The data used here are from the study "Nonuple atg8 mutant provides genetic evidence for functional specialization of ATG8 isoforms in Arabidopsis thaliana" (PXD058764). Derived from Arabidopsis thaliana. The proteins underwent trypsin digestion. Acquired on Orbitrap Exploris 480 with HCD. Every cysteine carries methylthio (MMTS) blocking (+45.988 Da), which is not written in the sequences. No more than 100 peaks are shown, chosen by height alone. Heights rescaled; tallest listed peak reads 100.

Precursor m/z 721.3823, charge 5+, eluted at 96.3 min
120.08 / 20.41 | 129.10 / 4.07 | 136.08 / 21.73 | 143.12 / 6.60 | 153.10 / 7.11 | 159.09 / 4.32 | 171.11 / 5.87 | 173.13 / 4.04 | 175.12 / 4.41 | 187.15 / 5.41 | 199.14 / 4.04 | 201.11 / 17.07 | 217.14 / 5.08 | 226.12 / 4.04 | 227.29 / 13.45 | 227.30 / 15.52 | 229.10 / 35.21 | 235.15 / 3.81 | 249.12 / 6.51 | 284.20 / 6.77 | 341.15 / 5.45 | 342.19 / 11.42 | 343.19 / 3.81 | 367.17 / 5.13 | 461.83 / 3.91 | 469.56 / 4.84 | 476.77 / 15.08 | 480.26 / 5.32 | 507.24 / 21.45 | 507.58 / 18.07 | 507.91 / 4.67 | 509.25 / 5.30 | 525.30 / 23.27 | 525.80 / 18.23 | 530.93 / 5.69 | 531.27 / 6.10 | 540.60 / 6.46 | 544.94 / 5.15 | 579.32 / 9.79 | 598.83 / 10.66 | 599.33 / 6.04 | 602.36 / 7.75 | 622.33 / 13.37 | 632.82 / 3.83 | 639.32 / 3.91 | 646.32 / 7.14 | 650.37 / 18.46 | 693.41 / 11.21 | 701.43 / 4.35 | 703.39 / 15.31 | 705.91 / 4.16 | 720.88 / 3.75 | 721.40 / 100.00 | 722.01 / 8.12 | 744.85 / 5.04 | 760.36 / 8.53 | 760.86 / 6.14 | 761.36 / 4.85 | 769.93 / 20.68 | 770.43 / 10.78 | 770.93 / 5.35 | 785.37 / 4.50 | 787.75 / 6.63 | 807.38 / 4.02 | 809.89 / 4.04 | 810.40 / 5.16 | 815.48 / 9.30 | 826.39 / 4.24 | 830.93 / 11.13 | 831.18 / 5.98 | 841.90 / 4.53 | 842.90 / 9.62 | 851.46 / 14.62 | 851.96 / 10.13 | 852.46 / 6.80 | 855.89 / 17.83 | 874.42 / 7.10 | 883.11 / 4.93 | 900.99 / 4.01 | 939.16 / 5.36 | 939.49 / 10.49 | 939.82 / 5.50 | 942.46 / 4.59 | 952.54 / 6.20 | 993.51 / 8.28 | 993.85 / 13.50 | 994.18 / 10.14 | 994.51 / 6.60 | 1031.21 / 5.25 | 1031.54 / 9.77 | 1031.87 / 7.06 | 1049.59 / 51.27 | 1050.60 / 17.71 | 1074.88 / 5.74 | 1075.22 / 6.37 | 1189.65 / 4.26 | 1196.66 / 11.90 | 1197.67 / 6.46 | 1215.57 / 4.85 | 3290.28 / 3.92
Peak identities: 175.12 y1+ +R, 602.36 y6+, 701.43 y7+ +V, 815.48 y8+ +N, 952.54 y9+ +H, 476.77 y9++, 1049.59 y10+ +P, 525.30 y10++, 1196.66 y11+ +F, 598.83 y11++, 769.93 y15++, 851.46 y16++ +Y, 900.99 y17++ +V, 939.16 y27+++, 993.51 y28+++ +Y, 1031.21 y29+++ +I, 1074.88 y30+++ +M, 171.11 b2+ +LG, 284.20 b3+ +I, 153.10 b2-H2O+, 143.12 a2+, 342.19 int. IPM, 120.08 imm F, 136.08 imm Y, 343.19 int. IPM isotope, 525.80 y10++ isotope, 599.33 y11++ isotope, 770.43 y15++ isotope, 770.93 y15++ 2nd isotope, 851.96 y16++ isotope, 852.46 y16++ 2nd isotope, 939.49 y27+++ isotope, 939.82 y27+++ 2nd isotope, 993.85 y28+++ isotope, 994.18 y28+++ 2nd isotope, 994.51 y28+++ 3rd isotope, 1031.54 y29+++ isotope, 1031.87 y29+++ 2nd isotope, 1050.60 y10+ isotope, 1075.22 y30+++ isotope, 1197.67 y11+ isotope
Possible peptides:
- LGIPMIYGIDAVHGHNNVYGATIFPHNVGLGVTR (good, 90%)
Mods: none
Chemical formula: C164H252N46O44S
Mass error: +3.7 ppm
Share of listed intensity explained: 45%
Bond coverage: 16 of 33
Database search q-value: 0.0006
Precursor neutral mass: 3601.875 Da
Residues the ladder does not order: L1-G2, G8-N17, G20-I23, G29-T33